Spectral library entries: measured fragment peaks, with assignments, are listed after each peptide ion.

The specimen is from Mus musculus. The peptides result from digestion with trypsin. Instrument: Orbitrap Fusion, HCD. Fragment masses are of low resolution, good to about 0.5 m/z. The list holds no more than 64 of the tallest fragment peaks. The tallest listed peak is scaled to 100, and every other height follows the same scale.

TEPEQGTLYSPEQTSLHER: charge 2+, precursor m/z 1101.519
129.12 10
175.05 6 y1
203.17 5 a2
227.10 11
231.05 6 b2
240.22 6
244.08 8
304.18 7 y2
355.21 23
356.12 7
385.00 5
441.16 14 y3
442.19 6 y3 isotope
457.20 6 b4
485.38 5
495.20 7
496.27 7
513.25 11
523.20 7
549.01 5 y9^2+
598.46 6
608.38 5
627.33 6
642.28 9 b6
680.79 6
742.30 7 y6
745.03 7
757.98 5
780.47 6
790.53 8
791.42 8
838.35 9 b8-H2O
856.17 7
865.22 11
871.48 8
873.54 8 y15^2+
874.57 7
969.18 11
978.28 29
979.04 16
986.90 94 y17^2+
987.61 100
997.22 12
1070.38 24
1076.93 23
1093.76 34
1096.58 55 y9
1097.60 40 y9 isotope
1098.61 26
1127.59 25
1183.55 37 y10
1184.62 51
1185.55 18
1214.13 6
1247.61 5
1279.59 5
1289.62 5
1346.69 19 y11
1347.72 38
1348.67 18
1413.74 5
1460.67 6 b13
1461.75 6 b13 isotope
1466.71 5
Confidence: 99%